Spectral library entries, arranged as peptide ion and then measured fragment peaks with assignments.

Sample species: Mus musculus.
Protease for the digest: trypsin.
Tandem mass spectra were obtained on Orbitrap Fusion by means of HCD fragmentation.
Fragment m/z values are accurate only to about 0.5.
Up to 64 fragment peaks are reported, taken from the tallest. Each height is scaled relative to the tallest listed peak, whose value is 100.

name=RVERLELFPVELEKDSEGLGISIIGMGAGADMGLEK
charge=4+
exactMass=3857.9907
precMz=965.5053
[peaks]
129.15/5.0%, 147.16/4.6% (y_1), 201.20/5.4%,
258.18/5.2% (y_2-H2O), 276.18/6.0% (y_2), 353.31/4.6%,
371.31/4.6% (y_3-H2O), 389.24/5.0% (y_3), 446.35/10.5% (y_4),
448.78/6.7% (b_7++), 522.57/52.6% (b_8++), 523.48/7.6%,
540.39/4.6% (y_11++), 572.24/4.8%, 577.44/16.5% (y_5),
578.43/4.7% (y_5 iso1), 620.62/21.4% (b_10++), 625.62/8.5% (y_13++),
628.34/5.8%, 685.18/31.0% (b_11++), 686.14/8.7%,
692.36/9.7% (y_6), 741.72/32.0% (b_12++), 766.73/15.1% (b_20+++),
789.27/16.4%, 795.02/24.9%, 795.79/27.3%,
798.39/18.4%, 804.57/50.8% (b_21+++), 827.47/66.1%,
833.40/47.7% (b_22+++), 862.23/40.4%, 865.02/44.5%,
870.91/44.4% (b_23+++), 908.99/41.5%, 927.85/42.5% (b_25+++ or b_15++),
948.48/57.8% (y_10), 949.45/34.2% (y_10 iso1), 1013.94/10.0% (b_28+++),
1036.26/10.9%, 1064.29/12.6% (b_18++), 1079.54/28.6% (y_11),
1080.52/13.9% (y_11 iso1), 1095.25/13.9% (b_31+++), 1121.27/16.6%,
1136.55/100.0% (y_12), 1137.54/61.5% (y_12 iso1), 1138.55/28.5%,
1149.40/15.9% (b_20++), 1192.92/12.9%, 1205.92/19.9% (b_21++),
1240.03/13.6%, 1240.84/31.6%, 1249.61/60.1% (y_13),
1250.62/35.5% (y_13 iso1), 1251.60/15.1%, 1306.01/27.9% (b_23++),
1306.71/11.3%, 1334.91/8.8%, 1362.84/16.7% (y_14),
1363.80/7.8% (y_14 iso1), 1391.05/10.0% (b_25++), 1449.66/10.0% (y_15),
1450.66/7.7% (y_15 iso1)
Match probability: 99%

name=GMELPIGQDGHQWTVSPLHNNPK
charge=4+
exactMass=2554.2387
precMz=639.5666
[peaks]
129.08/10.4% (y_1-H2O), 130.06/9.1%, 159.09/12.4% (imm W),
161.06/55.8% (a_2), 183.14/61.2%, 189.05/67.7% (b_2),
211.17/25.5%, 215.18/19.0%, 243.17/8.5%,
244.13/14.5% (y_2), 261.13/5.2%, 268.05/4.7%,
300.11/4.5% (b_3-H2O), 305.33/6.2% (y_5++), 318.12/81.0% (b_3),
319.05/12.3%, 358.18/4.5% (y_3), 361.90/6.7% (y_6++),
410.32/19.4% (y_7++), 417.42/22.5%, 431.24/11.6% (b_4),
453.71/13.7% (y_8++), 454.40/10.7%, 496.42/12.5%,
510.31/8.4% (b_5-H2O), 511.20/13.0%, 532.32/35.2%,
539.04/8.7% (y_14+++), 552.05/25.4%, 560.81/22.1%,
609.37/18.9% (y_5), 610.42/12.2%, 644.90/11.4%,
676.82/12.1% (y_18+++), 703.20/25.4%, 704.01/18.0%,
705.36/13.0% (y_6-NH3), 709.25/96.9% (y_19+++), 709.95/49.4%,
734.41/17.4%, 802.31/10.8%, 808.18/11.4% (y_14++),
819.46/39.5% (y_7), 820.48/20.2% (y_7 iso1), 836.56/10.6%,
865.57/13.5% (y_15++), 906.50/41.2% (y_8), 907.50/19.7% (y_8 iso1),
949.39/11.8%, 950.13/13.8%, 958.21/100.0% (y_17++),
959.12/39.2%, 1005.55/20.7% (y_9), 1006.53/16.9%,
1014.82/21.7% (y_18++), 1015.70/12.4%, 1063.27/20.0% (y_19++),
1064.26/9.4%, 1106.61/18.0% (y_10), 1107.69/11.1% (y_10 iso1),
1108.60/4.4%, 1220.69/3.7%, 1292.68/8.6% (y_11),
1293.70/7.1% (y_11 iso1)
Match probability: 99%

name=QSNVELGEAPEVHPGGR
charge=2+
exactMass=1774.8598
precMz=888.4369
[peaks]
129.16/13.3%, 175.14/14.4% (y_1), 231.16/37.0%,
232.15/5.9% (y_2), 249.13/6.9%, 266.18/29.3%,
267.09/22.5%, 295.07/11.2%, 304.18/12.4%,
330.14/7.8% (b_3), 377.22/14.4%, 384.16/9.9%,
386.27/41.0% (y_4), 395.24/13.8%, 412.20/13.1% (b_4-NH3),
429.26/8.1% (b_4), 448.17/6.3%, 451.20/10.0%,
466.24/7.7%, 488.27/5.9%, 523.29/21.5% (y_5),
541.20/9.2% (b_5-NH3), 558.31/6.8% (b_5), 579.39/18.0%,
580.30/8.8%, 596.28/6.0%, 622.34/5.5% (y_6),
654.32/8.2% (b_6-NH3), 667.36/6.3%, 708.36/10.2%,
711.41/5.1% (b_7-NH3), 729.49/6.2%, 738.37/13.3%,
790.22/11.9%, 824.14/100.0%, 848.45/38.7% (y_8),
855.32/54.1%, 879.62/82.1% (precursor-H2O++), 919.53/23.4% (y_9),
920.56/7.4% (y_9 iso1), 924.39/5.3%, 966.46/10.4%,
967.47/5.9%, 1048.56/11.4% (y_10), 1049.56/5.2% (y_10 iso1),
1067.56/23.6%, 1068.57/12.0%, 1069.52/5.5%,
1105.55/40.3% (y_11), 1106.59/17.6% (y_11 iso1), 1179.61/5.5%,
1196.58/41.9%, 1197.59/26.4%, 1198.56/10.7%,
1218.68/24.9% (y_12), 1219.66/8.3% (y_12 iso1), 1309.70/22.1%,
1310.67/16.7%, 1347.73/19.7% (y_13), 1380.73/25.1%,
1381.71/25.6%, 1382.69/8.8%, 1509.78/16.0%,
1510.76/14.3%
Match probability: 99%